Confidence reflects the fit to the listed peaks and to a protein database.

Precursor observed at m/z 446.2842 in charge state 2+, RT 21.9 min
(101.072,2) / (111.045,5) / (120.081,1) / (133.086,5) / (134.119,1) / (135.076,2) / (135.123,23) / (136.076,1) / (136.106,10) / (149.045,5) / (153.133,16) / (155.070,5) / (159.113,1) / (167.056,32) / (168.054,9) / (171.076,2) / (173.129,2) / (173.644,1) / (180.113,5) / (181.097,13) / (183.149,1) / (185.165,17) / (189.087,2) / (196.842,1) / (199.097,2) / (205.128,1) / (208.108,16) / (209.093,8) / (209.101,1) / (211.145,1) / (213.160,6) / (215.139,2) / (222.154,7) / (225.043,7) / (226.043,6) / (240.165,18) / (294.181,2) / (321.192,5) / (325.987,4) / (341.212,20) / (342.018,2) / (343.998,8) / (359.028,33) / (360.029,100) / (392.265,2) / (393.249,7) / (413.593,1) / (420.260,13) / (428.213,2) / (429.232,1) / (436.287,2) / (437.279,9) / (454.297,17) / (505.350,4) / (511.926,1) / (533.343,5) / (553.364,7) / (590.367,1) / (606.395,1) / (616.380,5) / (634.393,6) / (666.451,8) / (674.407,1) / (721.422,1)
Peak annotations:
ion	m/z
y_1	153.133
y_2	240.165
y_3	341.212
y_4	454.297
y_5	553.364
y_6	666.451
y_1-H2O	135.123
y_1-NH3	136.106
y_2-H2O	222.154
y_4-H2O	436.287
b_2-H2O	208.108
b_2-NH3	209.093
b_3-H2O	321.192
b_4-H2O	420.260
b_5-H2O	533.343
b_6-H2O	634.393
b_7-H2O	721.422
a_1	101.072
p-H2O^2	437.279
Sequence: QPLVITSK(+6.02) - firm, 99%
Modifications: a heavy SILAC label on K8; Chemical formula: C34[13C]6H72N10O12; Theoretical neutral mass: 890.5532 Da; Share of listed intensity explained: 38%; Bond coverage: 6 of 7; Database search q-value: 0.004; From protein: Protein-glutamine gamma-glutamyltransferase 4 (Tgm4, Q8BZH1); Organism: Mus musculus; Measured neutral mass: 890.554 Da; Residues the ladder does not order: Q1-P2

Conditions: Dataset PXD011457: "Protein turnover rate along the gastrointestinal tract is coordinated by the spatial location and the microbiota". The sample originates from Mus musculus. Conditions of this sample: treatment: germ-free. Protein digestion was performed with trypsin. The technique used to fragment the peptides was HCD.